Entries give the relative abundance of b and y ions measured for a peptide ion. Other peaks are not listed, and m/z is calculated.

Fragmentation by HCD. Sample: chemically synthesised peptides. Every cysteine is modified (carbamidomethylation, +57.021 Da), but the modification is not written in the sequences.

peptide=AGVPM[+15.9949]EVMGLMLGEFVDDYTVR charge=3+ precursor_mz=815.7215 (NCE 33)
- 175.119 [0.289] = y1
- 228.134 [0.062] = b3
- 274.187 [0.077] = y2
- 327.166 [0.024] = y5++
- 375.235 [0.129] = y3
- 538.298 [0.464] = y4
- 601.265 [0.033] = b6
- 653.325 [0.450] = y5
- 700.333 [0.087] = b7
- 768.352 [0.945] = y6
- 831.374 [0.074] = b8
- 867.421 [0.716] = y7
- 888.395 [0.240] = b9
- 1001.479 [0.521] = b10
- 1014.489 [0.721] = y8
- 1132.520 [0.251] = b11
- 1143.532 [0.269] = y9
- 1200.553 [1.000] = y10
- 1245.604 [0.034] = b12
- 1313.637 [0.198] = y11
- 1444.678 [0.059] = y12

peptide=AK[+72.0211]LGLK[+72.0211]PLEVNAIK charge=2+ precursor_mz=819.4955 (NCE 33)
- 147.113 [0.061] = y1
- 260.197 [0.036] = y2
- 272.160 [0.703] = b2
- 331.234 [0.020] = y3
- 442.266 [0.151] = b4
- 445.277 [0.120] = y4
- 542.324 [0.052] = y9++
- 544.345 [0.110] = y5
- 555.350 [0.093] = b5
- 673.388 [0.076] = y6
- 683.919 [0.012] = y12++
- 755.466 [0.046] = b6
- 786.472 [0.039] = y7
- 883.525 [1.000] = y8
- 1083.641 [0.288] = y9
- 1196.725 [0.076] = y10
- 1253.746 [0.415] = y11
- 1366.830 [0.217] = y12
- 1378.794 [0.017] = b12

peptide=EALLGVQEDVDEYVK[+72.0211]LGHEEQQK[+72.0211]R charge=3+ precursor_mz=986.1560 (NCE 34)
- 175.119 [0.301] = y1
- 201.087 [0.828] = b2
- 314.171 [0.580] = b3
- 375.235 [0.051] = y2
- 427.255 [0.035] = b4
- 484.277 [0.071] = b5
- 503.294 [0.080] = y3
- 542.263 [0.041] = y8++
- 583.345 [0.044] = b6
- 631.352 [0.118] = y4
- 698.863 [0.200] = y10++
- 748.397 [0.060] = y11++
- 760.395 [0.159] = y5
- 829.928 [0.066] = y12++
- 889.437 [0.280] = y6
- 894.450 [0.110] = y13++
- 951.963 [0.120] = y14++
- 1001.497 [0.104] = y15++
- 1026.496 [0.278] = y7
- 1059.011 [0.118] = y16++
- 1083.518 [1.000] = y8
- 1123.532 [0.206] = y17++
- 1187.562 [0.139] = y18++
- 1196.602 [0.532] = y9
- 1237.096 [0.038] = y19++
- 1265.606 [0.245] = y20++
- 1322.148 [0.061] = y21++
- 1396.718 [0.463] = y10
- 1495.786 [0.169] = y11
- 1658.850 [0.104] = y12
- 1787.892 [0.039] = y13
- 1902.919 [0.036] = y14

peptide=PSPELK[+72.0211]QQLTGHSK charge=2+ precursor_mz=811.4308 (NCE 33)
- 147.113 [0.076] = y1
- 185.092 [0.347] = b2
- 234.145 [0.237] = y2
- 371.204 [0.158] = y3
- 411.187 [0.232] = b4
- 428.225 [0.376] = y4
- 524.271 [0.110] = b5
- 529.273 [0.360] = y5
- 642.357 [0.271] = y6
- 719.388 [1.000] = y12++
- 724.388 [0.101] = b6
- 762.904 [0.097] = y13++
- 770.416 [0.232] = y7
- 898.474 [0.431] = y8
- 1098.590 [0.637] = y9
- 1194.636 [0.080] = b10
- 1211.674 [0.504] = y10
- 1340.717 [0.175] = y11
- 1437.770 [0.152] = y12

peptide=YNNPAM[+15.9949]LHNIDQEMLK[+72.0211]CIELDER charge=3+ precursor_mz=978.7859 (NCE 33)
- 175.119 [1.000] = y1
- 278.114 [0.478] = b2
- 304.162 [0.761] = y2
- 532.273 [0.246] = y4
- 661.315 [0.380] = y5
- 689.839 [0.380] = y10++
- 774.399 [0.359] = y6

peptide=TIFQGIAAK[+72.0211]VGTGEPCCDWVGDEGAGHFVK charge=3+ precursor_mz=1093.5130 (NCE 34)
- 147.113 [0.159] = y1
- 197.128 [0.145] = y3++
- 215.139 [0.622] = b2
- 246.181 [0.085] = y2
- 393.250 [0.126] = y3
- 530.309 [0.106] = y4
- 547.287 [0.114] = b5
- 587.330 [0.198] = y5
- 715.389 [0.270] = y7
- 844.431 [0.334] = y8
- 959.458 [0.102] = y9
- 1016.480 [1.000] = y10
- 1115.548 [0.349] = y11
- 1301.627 [0.316] = y12
- 1416.654 [0.106] = y13

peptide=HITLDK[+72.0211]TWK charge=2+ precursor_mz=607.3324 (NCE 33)
- 147.113 [0.225] = y1
- 251.150 [0.831] = b2
- 333.192 [0.238] = y2
- 352.198 [0.095] = b3
- 390.716 [0.019] = b6++
- 431.737 [0.018] = y6++
- 434.240 [0.191] = y3
- 441.240 [0.021] = b7++
- 465.282 [0.024] = b4
- 580.309 [0.077] = b5
- 634.356 [0.182] = y4
- 749.383 [0.163] = y5
- 780.425 [0.077] = b6
- 862.467 [0.133] = y6
- 881.473 [0.062] = b7
- 963.515 [1.000] = y7
- 1076.599 [0.322] = y8

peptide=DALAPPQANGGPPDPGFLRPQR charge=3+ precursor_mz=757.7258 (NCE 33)
- 175.119 [0.089] = y1
- 187.071 [0.156] = b2
- 300.155 [0.262] = b3
- 371.193 [0.040] = b4
- 400.230 [0.026] = y3
- 485.783 [1.000] = y8++
- 591.823 [0.010] = y10++
- 640.349 [0.023] = y11++
- 668.860 [0.016] = y12++
- 697.370 [0.033] = y13++
- 754.392 [0.039] = y14++
- 789.910 [0.060] = y15++
- 853.940 [0.022] = y16++
- 902.466 [0.103] = y17++
- 950.992 [0.408] = y18++
- 970.558 [0.409] = y8
- 986.511 [0.062] = y19++
- 1043.053 [0.016] = y20++

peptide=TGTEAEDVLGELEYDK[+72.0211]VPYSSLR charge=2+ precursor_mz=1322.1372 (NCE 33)
- 175.119 [0.173] = y1
- 375.235 [0.122] = y3
- 389.167 [0.077] = b4
- 589.246 [0.081] = b6
- 704.273 [0.144] = b7
- 722.383 [1.000] = y6
- 803.342 [0.079] = b8
- 821.452 [0.070] = y7
- 1021.568 [0.150] = y8
- 1136.595 [0.077] = y9
- 1299.658 [0.229] = y10
- 1428.701 [0.209] = y11
- 1541.785 [0.142] = y12
- 1727.849 [0.263] = y14
- 1840.933 [0.150] = y15
- 1940.001 [0.083] = y16

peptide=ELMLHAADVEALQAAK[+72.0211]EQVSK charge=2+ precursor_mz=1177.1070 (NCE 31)
- 147.113 [0.758] = y1
- 234.145 [0.427] = y2
- 243.134 [0.462] = b2
- 333.213 [0.233] = y3
- 374.174 [1.000] = b3
- 461.272 [0.280] = y4
- 487.258 [0.078] = b4
- 590.314 [0.347] = y5
- 624.317 [0.889] = b5
- 695.354 [0.676] = b6
- 711.358 [0.269] = b13++
- 746.877 [0.386] = b14++
- 766.392 [0.083] = b7
- 790.430 [0.531] = y6
- 861.468 [0.202] = y7
- 881.419 [0.798] = b8
- 932.505 [0.756] = y8
- 933.981 [0.638] = y17++
- 980.487 [0.468] = b9
- 1011.004 [0.155] = b18++
- 1060.538 [0.591] = b19++
- 1060.563 [0.591] = y9
- 1109.530 [0.086] = b10
- 1173.647 [0.282] = y10
- 1180.567 [0.042] = b11
- 1244.684 [0.186] = y11
- 1373.727 [0.448] = y12
- 1421.709 [0.027] = b13
- 1472.796 [0.070] = y13
- 1563.784 [0.036] = b15
- 1587.822 [0.029] = y14
- 1658.859 [0.122] = y15
- 1729.897 [0.257] = y16
- 1763.900 [0.053] = b16
- 1866.956 [0.128] = y17
- 1980.040 [0.058] = y18

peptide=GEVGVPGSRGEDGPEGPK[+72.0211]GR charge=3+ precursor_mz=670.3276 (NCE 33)
- 175.119 [0.101] = y1
- 187.071 [0.086] = b2
- 232.140 [0.071] = y2
- 265.158 [0.029] = y4++
- 286.140 [0.112] = b3
- 343.161 [0.202] = b4
- 432.257 [0.033] = y3
- 529.309 [1.000] = y4
- 789.363 [0.034] = b17++

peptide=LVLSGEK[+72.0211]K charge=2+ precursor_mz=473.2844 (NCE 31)
- 147.113 [0.128] = y1
- 213.160 [0.721] = b2
- 267.150 [0.013] = y4++
- 310.666 [0.007] = y5++
- 326.244 [0.035] = b3
- 347.229 [0.260] = y2
- 367.208 [0.034] = y6++
- 400.232 [0.004] = b7++
- 413.276 [0.008] = b4
- 476.271 [0.042] = y3
- 533.293 [0.177] = y4
- 620.325 [0.502] = y5
- 733.409 [1.000] = y6
- 832.477 [0.079] = y7

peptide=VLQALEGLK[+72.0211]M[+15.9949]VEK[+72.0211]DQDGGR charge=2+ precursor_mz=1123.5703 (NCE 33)
- 175.119 [0.322] = y1
- 213.160 [0.289] = b2
- 232.140 [0.065] = y2
- 289.162 [1.000] = y3
- 341.218 [0.637] = b3
- 404.189 [0.185] = y4
- 412.255 [0.665] = b4
- 525.340 [0.091] = b5
- 532.247 [0.529] = y5
- 647.274 [0.532] = y6
- 654.382 [0.121] = b6
- 711.404 [0.194] = b7
- 847.390 [0.560] = y7
- 976.433 [0.642] = y8
- 1024.604 [0.074] = b9
- 1075.501 [0.507] = y9
- 1222.537 [0.415] = y10
- 1422.653 [0.318] = y11
- 1535.737 [0.128] = y12
- 1592.758 [0.463] = y13
- 1721.801 [0.229] = y14
- 1834.885 [0.104] = y15
- 1842.952 [0.074] = b15